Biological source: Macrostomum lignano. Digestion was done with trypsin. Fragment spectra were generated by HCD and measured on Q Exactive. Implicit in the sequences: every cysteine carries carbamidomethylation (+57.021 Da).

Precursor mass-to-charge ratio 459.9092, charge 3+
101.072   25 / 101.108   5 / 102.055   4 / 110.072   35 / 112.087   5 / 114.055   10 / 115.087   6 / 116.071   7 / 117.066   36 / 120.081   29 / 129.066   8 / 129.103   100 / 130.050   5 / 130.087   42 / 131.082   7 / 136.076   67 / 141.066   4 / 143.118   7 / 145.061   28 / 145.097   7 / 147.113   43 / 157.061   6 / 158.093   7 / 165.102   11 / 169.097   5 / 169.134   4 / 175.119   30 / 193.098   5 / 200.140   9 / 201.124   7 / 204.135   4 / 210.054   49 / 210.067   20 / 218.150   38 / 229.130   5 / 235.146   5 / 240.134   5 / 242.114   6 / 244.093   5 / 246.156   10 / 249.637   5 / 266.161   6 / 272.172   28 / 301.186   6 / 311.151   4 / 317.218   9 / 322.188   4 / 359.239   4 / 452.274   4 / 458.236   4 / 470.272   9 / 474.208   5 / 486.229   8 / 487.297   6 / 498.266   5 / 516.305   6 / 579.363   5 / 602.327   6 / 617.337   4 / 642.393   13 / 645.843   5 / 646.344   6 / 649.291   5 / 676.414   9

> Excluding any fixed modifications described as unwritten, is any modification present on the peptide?
No modification to report.

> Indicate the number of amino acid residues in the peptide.
Residues: 13.

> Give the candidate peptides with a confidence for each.
SGSDQGRPLYVAK [confident]

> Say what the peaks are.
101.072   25 [Imm-Q] / 101.108   5 [Imm-K] / 102.055   4 [none] / 110.072   35 [none] / 112.087   5 [Imm-R-NH3] / 114.055   10 [none] / 115.087   6 [none] / 116.071   7 [none] / 117.066   36 [a2] / 120.081   29 [none] / 129.066   8 [none] / 129.103   100 [y1-H2O] / 130.050   5 [none] / 130.087   42 [y1-NH3] / 131.082   7 [none] / 136.076   67 [Imm-Y] / 141.066   4 [none] / 143.118   7 [none] / 145.061   28 [b2] / 145.097   7 [none] / 147.113   43 [y1] / 157.061   6 [none] / 158.093   7 [none] / 165.102   11 [none] / 169.097   5 [none] / 169.134   4 [none] / 175.119   30 [none] / 193.098   5 [none] / 200.140   9 [y2-H2O] / 201.124   7 [y2-NH3] / 204.135   4 [none] / 210.054   49 [none] / 210.067   20 [none] / 218.150   38 [y2] / 229.130   5 [none] / 235.146   5 [none] / 240.134   5 [none] / 242.114   6 [none] / 244.093   5 [none] / 246.156   10 [none] / 249.637   5 [none] / 266.161   6 [none] / 272.172   28 [none] / 301.186   6 [none] / 311.151   4 [none] / 317.218   9 [y3] / 322.188   4 [none] / 359.239   4 [none] / 452.274   4 [y8^2+] / 458.236   4 [none] / 470.272   9 [none] / 474.208   5 [none] / 486.229   8 [none] / 487.297   6 [none] / 498.266   5 [none] / 516.305   6 [y9^2+] / 579.363   5 [none] / 602.327   6 [none] / 617.337   4 [y11^2+] / 642.393   13 [none] / 645.843   5 [y12^2+] / 646.344   6 [y12^2+ isotope] / 649.291   5 [none] / 676.414   9 [none]

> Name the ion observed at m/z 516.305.
m/z 516.305 is due to y9^2+, that is, the last 9 residues (QGRPLYVAK), charge 2+.

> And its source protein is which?
DUF3421 domain-containing protein (A0A1I8FDP9), residues 295 to 307 (shared; other genes: 1).